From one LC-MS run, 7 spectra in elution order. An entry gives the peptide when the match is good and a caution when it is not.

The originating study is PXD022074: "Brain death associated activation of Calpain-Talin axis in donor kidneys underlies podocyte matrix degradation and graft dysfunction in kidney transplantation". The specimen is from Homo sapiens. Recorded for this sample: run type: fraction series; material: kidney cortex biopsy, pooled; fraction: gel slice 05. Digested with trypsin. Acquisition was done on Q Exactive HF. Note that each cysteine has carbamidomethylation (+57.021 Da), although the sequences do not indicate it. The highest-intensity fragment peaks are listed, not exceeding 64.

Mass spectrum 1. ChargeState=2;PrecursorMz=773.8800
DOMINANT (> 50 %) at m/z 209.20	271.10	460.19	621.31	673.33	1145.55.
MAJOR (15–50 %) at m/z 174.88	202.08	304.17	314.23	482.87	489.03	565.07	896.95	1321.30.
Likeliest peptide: SNSLDQKTPEANSR 60% or anything else 40%
Annotation:
y6 673.33
y10 1145.55
y11-NH3++ 621.31
b3-H2O 271.10
b2 202.08

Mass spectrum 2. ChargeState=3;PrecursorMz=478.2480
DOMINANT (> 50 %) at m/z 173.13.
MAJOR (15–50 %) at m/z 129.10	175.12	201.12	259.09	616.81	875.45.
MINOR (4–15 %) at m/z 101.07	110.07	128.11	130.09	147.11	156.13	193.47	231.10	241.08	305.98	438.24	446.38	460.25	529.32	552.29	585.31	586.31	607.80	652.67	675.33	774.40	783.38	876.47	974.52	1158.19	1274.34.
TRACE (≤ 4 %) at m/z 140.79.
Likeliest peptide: TVEEVTVERNEK 99%
Modified residues: none; Formula: C59H101N17O24; Calculated mass: 1431.7205 Da; Mass error: +1.1 ppm; Protein: Tight junction protein 1 (TJP1, Q07157); Protein's organism: Homo sapiens
Annotation:
a2 173.13
y1-H2O 129.10
y7 875.45
b2 201.12
internal EE 259.09
y10++ 616.81
y8 974.52
y1-NH3 130.09
y10-H2O++ 607.80
y1 147.11
y6 774.40
internal EE-CO 231.10
y5 675.33
y9++ 552.29
y7++ 438.24
internal EE-H2O 241.08

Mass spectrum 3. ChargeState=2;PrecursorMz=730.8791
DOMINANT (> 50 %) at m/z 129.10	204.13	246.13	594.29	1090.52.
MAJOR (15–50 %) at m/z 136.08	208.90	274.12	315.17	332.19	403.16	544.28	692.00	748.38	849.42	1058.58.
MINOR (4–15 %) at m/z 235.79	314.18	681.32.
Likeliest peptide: CLEEKNEILQGK 80% or anything else 20%
Annotation:
a2 246.13
y1-H2O 129.10
y2 204.13
y3 332.19
y3-NH3 315.17
b3 403.16
b2 274.12
y9 1058.58
y3-H2O 314.18

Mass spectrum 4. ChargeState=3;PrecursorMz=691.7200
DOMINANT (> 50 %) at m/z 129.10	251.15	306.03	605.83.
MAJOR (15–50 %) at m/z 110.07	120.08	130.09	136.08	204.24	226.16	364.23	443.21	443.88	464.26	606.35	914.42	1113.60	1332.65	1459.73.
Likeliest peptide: LHIIEVGTPPTGNQPFPKK 60% or anything else 40%
Annotation:
y1-H2O 129.10
y11++ 605.83
b2 251.15
y10 1113.60
imm. H 110.07
b3 364.23
internal PK 226.16
y1-NH3 130.09
imm. F 120.08

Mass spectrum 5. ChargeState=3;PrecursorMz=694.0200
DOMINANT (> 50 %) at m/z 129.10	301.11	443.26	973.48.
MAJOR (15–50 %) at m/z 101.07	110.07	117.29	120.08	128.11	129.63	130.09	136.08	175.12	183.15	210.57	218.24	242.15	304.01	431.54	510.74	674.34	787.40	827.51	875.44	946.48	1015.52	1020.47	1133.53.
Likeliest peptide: unidentified

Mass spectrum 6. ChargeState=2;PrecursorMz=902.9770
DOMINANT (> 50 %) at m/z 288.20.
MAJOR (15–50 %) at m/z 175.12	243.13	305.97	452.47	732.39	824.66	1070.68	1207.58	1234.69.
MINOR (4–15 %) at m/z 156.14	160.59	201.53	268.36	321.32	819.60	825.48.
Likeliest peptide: ELAEQLEFIKNSDIR 90%
Modified residues: none; Formula: C79H129N21O27; Calculated mass: 1803.9367 Da; Mass error: +1.5 ppm; Protein: Laminin subunit beta-1 (LAMB1, P07942); Protein's organism: Homo sapiens
Annotation:
y2 288.20
y1 175.12
y6 732.39
y10 1234.69
b2 243.13

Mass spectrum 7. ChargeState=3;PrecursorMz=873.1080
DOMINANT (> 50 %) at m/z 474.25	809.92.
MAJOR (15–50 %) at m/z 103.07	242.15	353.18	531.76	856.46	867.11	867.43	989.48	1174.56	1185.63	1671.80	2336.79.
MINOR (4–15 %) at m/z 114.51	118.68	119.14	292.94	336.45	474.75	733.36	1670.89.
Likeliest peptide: IRELESQISELQEDLESERASR 90%
Modified residues: none; Formula: C107H181N33O43; Calculated mass: 2616.2991 Da; Mass error: +1.2 ppm; Protein: Myosin-9 (MYH9, P35579); Protein's organism: Homo sapiens
Annotation:
y8++ 474.25
y6++ 353.18
y20++ 1174.56
b7 856.46
parent-NH3+++ 867.43
y9++ 531.76
internal QI 242.15
parent-H2O+++ 867.11
b10 1185.63